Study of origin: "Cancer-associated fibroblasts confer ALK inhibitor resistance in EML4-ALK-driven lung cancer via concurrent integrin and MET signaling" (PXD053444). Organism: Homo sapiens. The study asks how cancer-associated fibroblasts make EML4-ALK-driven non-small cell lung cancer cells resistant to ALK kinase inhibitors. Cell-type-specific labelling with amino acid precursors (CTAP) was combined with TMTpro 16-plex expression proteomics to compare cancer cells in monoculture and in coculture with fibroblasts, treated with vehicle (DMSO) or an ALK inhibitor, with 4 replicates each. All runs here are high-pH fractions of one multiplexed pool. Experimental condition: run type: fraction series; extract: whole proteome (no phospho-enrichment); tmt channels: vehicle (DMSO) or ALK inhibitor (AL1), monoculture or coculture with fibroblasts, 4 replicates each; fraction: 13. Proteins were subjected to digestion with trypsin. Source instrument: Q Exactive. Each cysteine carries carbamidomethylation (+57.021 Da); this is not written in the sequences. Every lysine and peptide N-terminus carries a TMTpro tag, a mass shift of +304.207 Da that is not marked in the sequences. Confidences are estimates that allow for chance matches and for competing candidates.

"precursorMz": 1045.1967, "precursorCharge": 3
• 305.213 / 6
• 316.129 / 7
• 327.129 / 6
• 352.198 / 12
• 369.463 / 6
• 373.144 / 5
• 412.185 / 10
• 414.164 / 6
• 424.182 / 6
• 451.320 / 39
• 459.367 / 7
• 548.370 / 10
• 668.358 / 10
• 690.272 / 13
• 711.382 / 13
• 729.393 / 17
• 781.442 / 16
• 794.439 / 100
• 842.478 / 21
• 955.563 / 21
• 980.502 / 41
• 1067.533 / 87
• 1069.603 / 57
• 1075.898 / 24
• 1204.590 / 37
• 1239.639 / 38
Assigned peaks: 305.21 whole tag, 316.13 int(WE), 451.32 y1, 668.36 b3, 781.44 b4, 794.44 y4, 980.50 y6, 1067.53 y7, 1204.59 y8, 1239.64 b8
Rank 1: FSELSEELLWEYVHSGEPMDK - highly likely, 90%
Modifications: only the fixed ones | Formula: C130[13C]14H215N27[15N]4O44S | Mass error: +2.3 ppm | Matched intensity: 62% | Backbone bonds with an ion: 8 of 20 | Organism: Homo sapiens | Stretches of unproven order: F1-E3, S5-L8, L9-V13, G16-E17, P18-D20